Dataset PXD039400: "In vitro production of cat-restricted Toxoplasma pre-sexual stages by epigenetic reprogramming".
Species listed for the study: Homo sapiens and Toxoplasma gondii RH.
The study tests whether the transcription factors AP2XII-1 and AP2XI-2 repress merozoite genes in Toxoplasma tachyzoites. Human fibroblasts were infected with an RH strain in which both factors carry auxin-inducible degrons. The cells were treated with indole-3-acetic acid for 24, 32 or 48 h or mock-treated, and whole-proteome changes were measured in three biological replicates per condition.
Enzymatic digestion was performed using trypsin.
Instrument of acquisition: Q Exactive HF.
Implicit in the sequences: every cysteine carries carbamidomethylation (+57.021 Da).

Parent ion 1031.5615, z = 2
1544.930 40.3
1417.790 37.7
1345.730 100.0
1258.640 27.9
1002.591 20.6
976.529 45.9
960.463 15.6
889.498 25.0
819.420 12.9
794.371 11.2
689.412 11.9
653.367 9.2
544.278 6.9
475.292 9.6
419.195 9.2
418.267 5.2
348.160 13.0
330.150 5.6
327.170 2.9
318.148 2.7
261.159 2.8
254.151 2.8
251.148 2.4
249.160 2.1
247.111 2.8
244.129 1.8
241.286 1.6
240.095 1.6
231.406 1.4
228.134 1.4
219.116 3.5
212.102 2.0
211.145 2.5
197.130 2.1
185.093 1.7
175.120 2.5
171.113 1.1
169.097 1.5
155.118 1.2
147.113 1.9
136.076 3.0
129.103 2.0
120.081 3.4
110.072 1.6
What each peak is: 147.113 (y1) | 418.267 (y4) | 475.292 (y5) | 689.412 (y7) | 889.498 (y9) | 1002.591 (y10) | 348.160 (b3) | 129.103 (y1-H2O) | 330.150 (b3-H2O) | 653.367 (b7-CH4SO) | 318.148 (M(+15.99)VA internal) | 419.195 (TM(+15.99)VA internal)
Interpretation: VTM(+15.99)VAQATELLAETLGTVAK
Conf.: good
Could also be: none
Modifications: oxidation on M3
Elemental formula: C89H156N22O31S
Error: +2.8 ppm
Bond coverage: 7 of 19
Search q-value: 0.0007
Protein's organism: Toxoplasma gondii
Precursor neutral mass: 2061.108 Da
Residues whose order the peaks leave open: V1-M3, V4-L10, A12-E13, T14-L15, T17-A19